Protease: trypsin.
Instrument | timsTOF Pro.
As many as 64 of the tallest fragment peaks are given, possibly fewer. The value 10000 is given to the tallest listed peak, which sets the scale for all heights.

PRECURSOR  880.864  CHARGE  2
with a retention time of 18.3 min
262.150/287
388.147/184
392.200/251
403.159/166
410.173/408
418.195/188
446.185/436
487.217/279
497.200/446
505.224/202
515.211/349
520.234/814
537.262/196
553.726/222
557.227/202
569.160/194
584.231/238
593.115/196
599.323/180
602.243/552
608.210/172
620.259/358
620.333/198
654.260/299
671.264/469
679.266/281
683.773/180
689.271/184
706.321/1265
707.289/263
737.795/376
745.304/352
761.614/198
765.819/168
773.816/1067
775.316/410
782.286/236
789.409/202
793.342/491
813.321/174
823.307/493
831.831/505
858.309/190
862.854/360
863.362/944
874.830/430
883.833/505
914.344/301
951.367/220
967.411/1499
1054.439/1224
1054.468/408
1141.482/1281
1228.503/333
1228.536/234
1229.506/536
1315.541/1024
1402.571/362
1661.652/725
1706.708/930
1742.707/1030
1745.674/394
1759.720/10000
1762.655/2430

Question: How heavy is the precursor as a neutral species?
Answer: 1759.713 Da, from (m/z − 1.00728) × 2.

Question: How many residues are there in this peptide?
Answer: Residue count: 17.

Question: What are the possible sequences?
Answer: VDGSSSSSSSSSWEESR, 99%

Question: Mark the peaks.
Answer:
y2: 262.15
y4: 520.23
y5: 706.32
y6: 793.34
y8: 967.41
y9: 1054.44
y10: 1141.48
y11: 1228.50
y12: 1315.54
y13: 1402.57
y14^2: 745.30
y15^2: 773.82
y16: 1661.65
b5: 446.19
b7: 620.26
b8: 707.29
y7-NH3: 863.36
b6-H2O: 515.21
b7-H2O: 602.24
b8-H2O: 689.27
a5: 418.20
internal SWE: 403.16

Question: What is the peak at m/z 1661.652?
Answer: At m/z 1661.652: y16, corresponding to the last 16 residues (DGSSSSSSSSSWEESR), charge 1+.

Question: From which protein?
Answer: Ig-like domain-containing protein (A0A8C9YX70, Sander lucioperca), residues 50 to 66; number of other genes with the same peptide: 1.

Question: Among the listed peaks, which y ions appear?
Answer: y2, y4, y5, y6, y8, y9, y10, y11, y12, y13, y14, y15 and y16.

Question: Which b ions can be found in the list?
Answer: b5, b7 and b8.